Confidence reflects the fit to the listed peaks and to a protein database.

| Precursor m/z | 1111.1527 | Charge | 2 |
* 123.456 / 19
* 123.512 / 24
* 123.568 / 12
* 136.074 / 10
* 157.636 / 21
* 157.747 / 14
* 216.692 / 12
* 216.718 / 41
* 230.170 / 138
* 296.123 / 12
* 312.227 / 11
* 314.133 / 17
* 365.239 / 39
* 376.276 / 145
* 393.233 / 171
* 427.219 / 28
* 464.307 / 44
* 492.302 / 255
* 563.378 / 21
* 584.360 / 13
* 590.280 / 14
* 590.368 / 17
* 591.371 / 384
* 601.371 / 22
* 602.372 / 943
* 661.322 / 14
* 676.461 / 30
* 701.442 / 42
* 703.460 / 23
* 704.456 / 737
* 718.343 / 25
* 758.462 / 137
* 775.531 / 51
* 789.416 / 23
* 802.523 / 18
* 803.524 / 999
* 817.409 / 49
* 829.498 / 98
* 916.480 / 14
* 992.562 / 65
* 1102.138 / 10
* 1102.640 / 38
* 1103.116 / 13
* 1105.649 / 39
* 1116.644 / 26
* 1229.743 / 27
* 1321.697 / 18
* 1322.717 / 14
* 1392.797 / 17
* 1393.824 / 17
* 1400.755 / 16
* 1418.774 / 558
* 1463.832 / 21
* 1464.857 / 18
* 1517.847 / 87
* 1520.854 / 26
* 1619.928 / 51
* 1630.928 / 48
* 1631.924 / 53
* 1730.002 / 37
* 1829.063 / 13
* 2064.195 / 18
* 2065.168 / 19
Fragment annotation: 803.524 b5, 602.372 y3, 704.456 b4, 1418.774 y11, 591.371 b3, 492.302 b2, 393.233 b1, 376.276 y1, 230.170 intact tag, 758.462 y5, 829.498 y6, 1517.847 y12, 992.562 y7, 1631.924 y13 13C, 1619.928 b13, 775.531 a5, 1630.928 y13, 464.307 a2, 701.442 y4, 1105.649 y8, 365.239 a1, 1102.640 prec-17(2+), 1730.002 y14, 676.461 a4, 427.219 internal PSEL, 1229.743 b9, 1520.854 b12, 1116.644 b8, 563.378 a3, 1463.832 b11, 1392.797 b10, 314.133 internal PSE, 1400.755 y11-18, 661.322 internal PSELYA, 590.280 internal PSELY, 584.360 y3-18, 1829.063 y15, 296.123 internal PSE-18, 312.227 internal VVL, 136.074 imm Y, 1102.138 prec-18(2+)
Best candidate: [+229.1629]-YVVLVPSELYAGVPEK[+229.1629], high, 99%
Mods: a TMT 6/10/11-plex tag on the N-terminus and a TMT 6/10/11-plex tag on K16; Error: +4.4 ppm; Explained intensity: 92%; Cleavages seen: 12 of 15; Observed mass: 2220.291 Da

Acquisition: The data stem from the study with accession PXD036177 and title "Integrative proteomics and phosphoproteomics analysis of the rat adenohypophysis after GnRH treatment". The sample derives from Rattus norvegicus. Sample details: material: adenohypophysis; multiplexed conditions: negative control and GnRH (gonadorelin) treated. The digestion used trypsin. Data were collected with HCD fragmentation on Q Exactive HF.